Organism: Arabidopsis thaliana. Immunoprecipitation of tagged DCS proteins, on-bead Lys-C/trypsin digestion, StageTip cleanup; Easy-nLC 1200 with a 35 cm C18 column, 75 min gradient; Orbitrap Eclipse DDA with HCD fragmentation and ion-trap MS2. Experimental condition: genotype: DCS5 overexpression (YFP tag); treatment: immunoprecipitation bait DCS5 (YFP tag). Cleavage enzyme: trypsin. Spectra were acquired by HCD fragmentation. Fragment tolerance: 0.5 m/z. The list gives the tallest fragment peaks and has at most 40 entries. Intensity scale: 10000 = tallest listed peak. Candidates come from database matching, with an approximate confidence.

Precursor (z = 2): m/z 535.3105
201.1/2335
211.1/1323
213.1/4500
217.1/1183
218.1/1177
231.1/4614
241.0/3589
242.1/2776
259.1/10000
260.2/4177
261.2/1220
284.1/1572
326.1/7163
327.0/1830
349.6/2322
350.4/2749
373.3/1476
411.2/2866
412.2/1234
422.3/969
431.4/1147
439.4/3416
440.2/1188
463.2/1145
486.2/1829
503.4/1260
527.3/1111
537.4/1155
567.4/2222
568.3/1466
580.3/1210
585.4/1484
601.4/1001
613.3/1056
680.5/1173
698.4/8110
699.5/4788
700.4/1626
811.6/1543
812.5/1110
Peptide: EEIPDLLKL 99%
Elemental formula: C49H84N10O16
Mass error: -0.2 ppm
Intensity explained: 35%
Bonds covered: 5 of 8
Observed mass: 1068.606 Da
Interpreted peaks: 231.1: a2, 259.1: b2, 373.3: y3, 486.2: y4, 601.4: y5, 680.5: y6-H2O, 698.4: y6, 699.5: y6 iso1, 811.6: y7